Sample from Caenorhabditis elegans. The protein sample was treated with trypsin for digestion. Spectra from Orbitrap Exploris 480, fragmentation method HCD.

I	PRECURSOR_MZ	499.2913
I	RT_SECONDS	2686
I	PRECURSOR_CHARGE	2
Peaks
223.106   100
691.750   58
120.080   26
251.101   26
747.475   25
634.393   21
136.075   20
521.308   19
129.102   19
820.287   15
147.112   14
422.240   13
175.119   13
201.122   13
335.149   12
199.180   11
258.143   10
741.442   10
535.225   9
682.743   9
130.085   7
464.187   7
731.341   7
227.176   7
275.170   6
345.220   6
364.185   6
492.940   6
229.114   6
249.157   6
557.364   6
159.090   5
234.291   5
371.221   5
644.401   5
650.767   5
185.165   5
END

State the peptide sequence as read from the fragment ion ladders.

Precursor m/z 499.2913, charge 2+, neutral mass 996.568 Da.

y ions, from the C-terminus, starting at water plus a proton (19.018):
y1 147.112: +128.094 = K
y2 275.170: +128.058 = Q
y3 422.240: +147.070 = F
y4 521.308: +99.068 = V
y5 634.393: +113.085 = L/I
y6 747.475: +113.082 = L/I
Last y ion to whole peptide (MH+): 250.10 = a gap (could be S + Y, in either order)

b ions in order from the N-terminus, measured from a proton (1.007):
b2 251.101: +250.094 = a gap (could be S + Y, in either order)
b3 364.185: +113.084 = L/I

Together the steps give [250.094]LLVFQK, with each open stretch written as its mass. Any L could be I.

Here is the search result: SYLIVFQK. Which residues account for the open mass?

- SY: calculated 250.095, observed 250.094
Its calculated mass is 996.564 Da, and the precursor gives 996.568.

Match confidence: 99%
Annotated peaks:
mz,ion
223.106,a2
120.080,Imm-F
251.101,b2
747.475,y6
634.393,y5
136.075,Imm-Y
521.308,y4
129.102,y1-H2O
147.112,y1
422.240,y3
199.180,LI-CO internal
258.143,y2-NH3
130.085,y1-NH3
227.176,LI internal
275.170,y2
364.185,b3